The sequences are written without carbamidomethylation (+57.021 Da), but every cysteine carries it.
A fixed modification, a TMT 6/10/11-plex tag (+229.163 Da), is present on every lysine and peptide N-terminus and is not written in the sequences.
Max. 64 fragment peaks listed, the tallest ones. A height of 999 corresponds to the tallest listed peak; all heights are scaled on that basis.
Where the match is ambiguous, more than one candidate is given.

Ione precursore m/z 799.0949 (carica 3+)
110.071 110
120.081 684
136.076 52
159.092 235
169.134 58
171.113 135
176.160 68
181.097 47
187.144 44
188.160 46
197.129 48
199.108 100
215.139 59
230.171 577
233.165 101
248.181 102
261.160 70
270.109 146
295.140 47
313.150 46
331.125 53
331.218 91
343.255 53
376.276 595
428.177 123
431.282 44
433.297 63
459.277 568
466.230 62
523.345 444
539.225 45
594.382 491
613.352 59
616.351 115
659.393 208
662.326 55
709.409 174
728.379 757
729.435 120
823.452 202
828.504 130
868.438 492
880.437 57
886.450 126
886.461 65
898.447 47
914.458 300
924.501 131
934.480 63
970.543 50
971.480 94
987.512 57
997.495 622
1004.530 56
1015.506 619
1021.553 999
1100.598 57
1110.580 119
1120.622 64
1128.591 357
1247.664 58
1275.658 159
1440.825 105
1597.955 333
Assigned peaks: 120.081 is immonium F | 159.092 is immonium W | 169.134 is internal-VP-CO | 171.113 is internal-PT-CO | 181.097 is internal-PT-H2O | 187.144 is internal-TL-CO | 197.129 is internal-VP | 199.108 is internal-PT | 215.139 is internal-TL | 230.171 is whole tag | 233.165 is internal-LF-CO | 261.160 is internal-LF | 270.109 is internal-PGD | 295.140 is internal-PTN-H2O | 313.150 is internal-PTN | 331.125 is internal-TND | 331.218 is b1 | 376.276 is y1 | 428.177 is internal-PTND | 431.282 is a2 | 459.277 is b2 | 523.345 is y2 | 594.382 is y3 | 613.352 is b4 | 709.409 is y4 | 728.379 is b5 | 823.452 is y5 | 886.461 is a6 | 914.458 is b6 | 924.501 is y6 | 987.512 is a7 | 997.495 is b7-H2O | 1004.530 is y7-NH3 | 1015.506 is b7 | 1021.553 is y7 | 1100.598 is a8 | 1110.580 is b8-H2O | 1120.622 is y8 | 1128.591 is b8 | 1247.664 is a9 | 1275.658 is b9
Putative peptide: TQPGDWTLFVPTNDAFK
Confidence in the match: 0.99
PTMs: only the fixed ones; Elemental formula: C106[13C]8H169N23[15N]2O31; Calculated mass: 2394.2625 Da; Error: +0.1 ppm; Backbone bonds with an ion: 15 of 16; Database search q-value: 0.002; From protein: Periostin (POSTN, Q15063)

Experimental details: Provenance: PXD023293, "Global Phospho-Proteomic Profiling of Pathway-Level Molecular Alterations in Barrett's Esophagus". The sample was taken from Homo sapiens. Conditions of this sample: material: esophageal biopsy; multiplexed: Barrett's esophagus, paired adjacent normal and non-Barrett's control biopsies. Digested with trypsin. Instrument of acquisition: Q Exactive HF-X. Fragment m/z values are singly charged equivalents where a charge could be assigned, and as recorded otherwise.